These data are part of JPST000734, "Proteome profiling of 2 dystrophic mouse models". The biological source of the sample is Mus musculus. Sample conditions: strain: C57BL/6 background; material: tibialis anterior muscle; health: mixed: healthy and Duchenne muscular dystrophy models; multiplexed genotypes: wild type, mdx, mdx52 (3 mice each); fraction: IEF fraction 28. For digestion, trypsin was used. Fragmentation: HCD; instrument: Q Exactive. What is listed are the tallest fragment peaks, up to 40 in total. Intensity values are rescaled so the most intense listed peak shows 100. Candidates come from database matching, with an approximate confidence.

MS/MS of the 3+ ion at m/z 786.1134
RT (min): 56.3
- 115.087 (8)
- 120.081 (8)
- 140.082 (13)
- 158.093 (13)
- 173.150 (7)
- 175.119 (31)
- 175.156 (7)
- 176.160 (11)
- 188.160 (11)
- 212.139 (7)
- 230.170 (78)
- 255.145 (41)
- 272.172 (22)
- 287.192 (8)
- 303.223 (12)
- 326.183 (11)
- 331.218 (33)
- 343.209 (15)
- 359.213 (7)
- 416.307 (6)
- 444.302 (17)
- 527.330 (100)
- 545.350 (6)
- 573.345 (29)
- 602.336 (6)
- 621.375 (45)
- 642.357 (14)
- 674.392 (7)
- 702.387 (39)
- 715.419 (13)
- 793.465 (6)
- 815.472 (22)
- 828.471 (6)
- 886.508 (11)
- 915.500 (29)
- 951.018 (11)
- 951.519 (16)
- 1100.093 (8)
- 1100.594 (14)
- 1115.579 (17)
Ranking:
1) (tmt)-TLEELANDIK(tmt)EDAIAPR, confident
PTMs: a TMT 6/10/11-plex tag on the N-terminus and a TMT 6/10/11-plex tag on K10
Monoisotopic mass: 2355.3051 Da
Mass error: +5.6 ppm
Matched intensity: 85%
Cleavages seen: 14 of 16
Observed mass: 2355.318 Da
Order taken from the database: N7-D8, I9-K10
Peak assignments:
- 158.093: y1-NH3
- 175.119: y1
- 230.170: intact tag
- 255.145: y2-NH3
- 272.172: y2
- 303.223: a1
- 326.183: y3-NH3
- 331.218: b1
- 343.209: y3
- 416.307: a2
- 444.302: b2
- 527.330: y5
- 545.350: a3
- 573.345: b3
- 602.336: internal K(tmt)ED
- 621.375: y9 2+
- 642.357: y6
- 674.392: a4
- 702.387: b4
- 715.419: internal DIK(tmt)E
- 793.465: b10 2+
- 815.472: b5
- 886.508: b6
- 915.500: b12 2+
- 951.018: b13 2+
- 951.519: b13 2+ M+1
- 1115.579: b8